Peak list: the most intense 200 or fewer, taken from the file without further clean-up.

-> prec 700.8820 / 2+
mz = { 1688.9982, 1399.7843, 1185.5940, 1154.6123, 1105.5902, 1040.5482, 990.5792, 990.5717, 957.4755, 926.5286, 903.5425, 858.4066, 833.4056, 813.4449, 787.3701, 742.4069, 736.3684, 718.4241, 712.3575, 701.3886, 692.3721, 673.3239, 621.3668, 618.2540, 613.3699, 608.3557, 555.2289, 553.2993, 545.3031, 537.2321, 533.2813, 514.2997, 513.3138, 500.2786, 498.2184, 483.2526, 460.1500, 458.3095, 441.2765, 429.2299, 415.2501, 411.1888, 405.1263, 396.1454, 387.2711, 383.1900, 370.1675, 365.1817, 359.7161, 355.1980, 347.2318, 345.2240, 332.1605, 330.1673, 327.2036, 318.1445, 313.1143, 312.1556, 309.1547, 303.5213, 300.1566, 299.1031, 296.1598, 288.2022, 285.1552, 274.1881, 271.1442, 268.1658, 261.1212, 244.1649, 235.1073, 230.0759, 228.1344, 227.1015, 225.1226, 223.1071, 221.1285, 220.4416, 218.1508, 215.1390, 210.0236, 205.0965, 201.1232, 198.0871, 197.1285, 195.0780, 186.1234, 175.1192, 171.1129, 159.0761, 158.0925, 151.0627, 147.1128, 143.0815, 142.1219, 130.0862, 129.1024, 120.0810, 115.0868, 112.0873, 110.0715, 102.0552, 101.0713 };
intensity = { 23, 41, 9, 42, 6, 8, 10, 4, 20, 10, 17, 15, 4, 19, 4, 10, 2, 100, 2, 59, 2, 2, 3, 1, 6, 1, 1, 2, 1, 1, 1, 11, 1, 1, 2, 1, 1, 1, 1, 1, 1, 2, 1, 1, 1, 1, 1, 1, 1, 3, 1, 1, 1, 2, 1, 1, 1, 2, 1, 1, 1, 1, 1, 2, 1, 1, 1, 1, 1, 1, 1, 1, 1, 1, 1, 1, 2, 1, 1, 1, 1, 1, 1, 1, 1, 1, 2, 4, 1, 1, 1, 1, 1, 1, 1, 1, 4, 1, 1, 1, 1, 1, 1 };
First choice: [Gln->pyro-Glu]-QLADSGKPYAIVR
Assignment confidence: 98%
Competing matches: -
PTMs: cyclisation to pyroglutamate on the N-terminus | Molecular formula: C63H101N17O19 | Theoretical neutral mass: 1399.7460 Da | Mass error: +2.5 ppm | Matched intensity: 31% | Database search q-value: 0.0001 | Protein: Uncharacterized protein (CHLRE_02g081250v5, A0A2K3E0L8) | Protein's organism: Chlamydomonas reinhardtii | Precursor neutral mass: 1399.749 Da | Stretches of unproven order: Q1-L2, G6-K7
Assigned peaks: 101.0713 (imm. Q), 112.0873 (imm. R-17), 158.0925 (y1-17), 175.1192 (y1), 197.1285 (a2), 225.1226 (b2), 268.1658 (a3), 274.1881 (y2), 296.1598 (b3), 300.1566 (internal-LAD), 332.1605 (internal-PYA), 359.7161 (y6^2), 383.1900 (a4), 387.2711 (y3), 411.1888 (b4), 415.2501 (y7-17^2), 441.2765 (y4-17), 458.3095 (y4), 498.2184 (b5), 537.2321 (b6-18), 553.2993 (y10^2), 621.3668 (y5), 692.3721 (precursor-17^2), 718.4241 (y6), 903.5425 (y8), 990.5717 (y9), 1105.5902 (y10)
Probably mixed in: TM[Oxidation]GGNLAEVPELR, charge 2, m/z 701.86; its peaks: 288.2022 (y2), 514.2997 (y4), 613.3699 (y5), 742.4069 (y6), 813.4449 (y7), 926.5286 (y8), 1154.6123 (y11)

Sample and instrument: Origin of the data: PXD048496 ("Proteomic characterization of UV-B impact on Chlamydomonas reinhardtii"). The sample under study is from Chlamydomonas reinhardtii. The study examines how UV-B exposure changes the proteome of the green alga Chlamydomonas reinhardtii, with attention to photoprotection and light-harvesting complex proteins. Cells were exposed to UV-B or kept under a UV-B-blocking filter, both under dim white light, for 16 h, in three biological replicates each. Conditions of this sample: material: cells, membrane-enriched pellet; treatment: control (UV-B blocked); time: 16 h; medium: High Salt Medium. Digestion: trypsin. Data acquired on Q Exactive HF.